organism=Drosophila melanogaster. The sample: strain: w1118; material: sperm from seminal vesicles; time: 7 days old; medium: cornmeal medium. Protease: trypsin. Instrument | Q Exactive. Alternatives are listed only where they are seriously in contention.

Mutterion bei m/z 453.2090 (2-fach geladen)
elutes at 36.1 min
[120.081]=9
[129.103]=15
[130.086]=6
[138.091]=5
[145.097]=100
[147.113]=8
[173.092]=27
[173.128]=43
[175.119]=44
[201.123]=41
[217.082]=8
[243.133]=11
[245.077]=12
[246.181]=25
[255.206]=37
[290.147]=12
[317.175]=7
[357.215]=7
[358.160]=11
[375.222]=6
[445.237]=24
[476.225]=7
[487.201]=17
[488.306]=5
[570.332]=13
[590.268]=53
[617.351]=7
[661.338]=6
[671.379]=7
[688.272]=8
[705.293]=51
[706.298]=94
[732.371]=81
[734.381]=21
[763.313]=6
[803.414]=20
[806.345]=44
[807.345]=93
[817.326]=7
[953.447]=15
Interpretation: VTDNWDR
Confidence: high
Could also be: -
Molecular formula: C38H56N12O14; Theoretical neutral mass: 904.4039 Da; Precursor mass error: -0.5 ppm; Explained intensity: 30%; Bonds covered: 6 of 6; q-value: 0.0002; Protein match: Dynein heavy chain at 62B (Dhc62B, Q7KVA7); Location: 3582-3588; Residues the ladder does not order: none
Fragment ions:
[120.081]=9 ?
[129.103]=15 ?
[130.086]=6 ?
[138.091]=5 ?
[145.097]=100 ?
[147.113]=8 ?
[173.092]=27 ?
[173.128]=43 a2
[175.119]=44 y1
[201.123]=41 b2
[217.082]=8 ?
[243.133]=11 ?
[245.077]=12 ?
[246.181]=25 ?
[255.206]=37 ?
[290.147]=12 y2
[317.175]=7 ?
[357.215]=7 ?
[358.160]=11 ?
[375.222]=6 ?
[445.237]=24 ?
[476.225]=7 y3
[487.201]=17 ?
[488.306]=5 ?
[570.332]=13 ?
[590.268]=53 y4
[617.351]=7 ?
[661.338]=6 ?
[671.379]=7 ?
[688.272]=8 y5-NH3
[705.293]=51 y5
[706.298]=94 ?
[732.371]=81 ?
[734.381]=21 ?
[763.313]=6 ?
[803.414]=20 ?
[806.345]=44 y6
[807.345]=93 ?
[817.326]=7 ?
[953.447]=15 ?
Likely also present: TADEIEVK (2+, m/z 452.73): 147.113 (y1), 173.092 (b2), 246.181 (y2), 375.222 (y3), 488.306 (y4), 617.351 (y5), 803.414 (y7)